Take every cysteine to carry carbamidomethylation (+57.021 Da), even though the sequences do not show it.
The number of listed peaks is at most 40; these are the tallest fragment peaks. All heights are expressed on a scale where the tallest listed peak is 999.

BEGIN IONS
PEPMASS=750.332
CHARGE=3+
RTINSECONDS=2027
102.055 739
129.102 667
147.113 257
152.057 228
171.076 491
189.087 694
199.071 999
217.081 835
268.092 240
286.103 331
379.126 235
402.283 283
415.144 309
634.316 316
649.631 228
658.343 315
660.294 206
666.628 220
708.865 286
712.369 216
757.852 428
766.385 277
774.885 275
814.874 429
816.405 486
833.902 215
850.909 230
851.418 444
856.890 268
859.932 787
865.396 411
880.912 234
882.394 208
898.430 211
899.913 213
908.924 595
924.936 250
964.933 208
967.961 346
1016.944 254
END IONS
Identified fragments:
* 199.07 = b2-H2O
* 217.08 = b2
* 859.93 = y15-H3PO4^2
* 102.06 = a1
* 189.09 = a2
* 129.10 = y1-H2O
* 908.92 = y15^2
* 816.41 = y14-H3PO4^2
* 814.87 = y13^2
* 757.85 = y12^2
* 865.40 = y14^2
* 967.96 = y17-H3PO4^2
* 286.10 = b3-H2O
* 658.34 = y11-H3PO4^2
* 415.14 = b4-H2O
* 708.87 = y12-H3PO4^2
* 402.28 = y3
* 856.89 = y14-NH3^2
* 147.11 = y1
* 1016.94 = y17^2
* 899.91 = y15-H2O^2
* 964.93 = y16-NH3^2
Top candidate: ESSESTNTT[Phospho]IEDEDTKVRK (toss-up, 45%) / ESSESTNTTIEDEDT[Phospho]KVRK (toss-up, 40%) / another sequence or form (long shot, 15%)
Protein match: Calcium/calmodulin-dependent protein kinase type II subunit alpha (CAMK2A, Q9UQM7) | Protein's organism: Homo sapiens | Precursor neutral mass: 2247.974 Da

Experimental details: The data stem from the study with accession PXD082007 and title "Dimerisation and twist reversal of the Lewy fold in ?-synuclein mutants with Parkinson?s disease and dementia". Species of origin: Homo sapiens. The sample: material: brain; extract: sarkosyl-insoluble fraction; method: label-free LC-MS/MS, Q Exactive Plus. Digestion was done with trypsin. Fragmentation was done with HCD.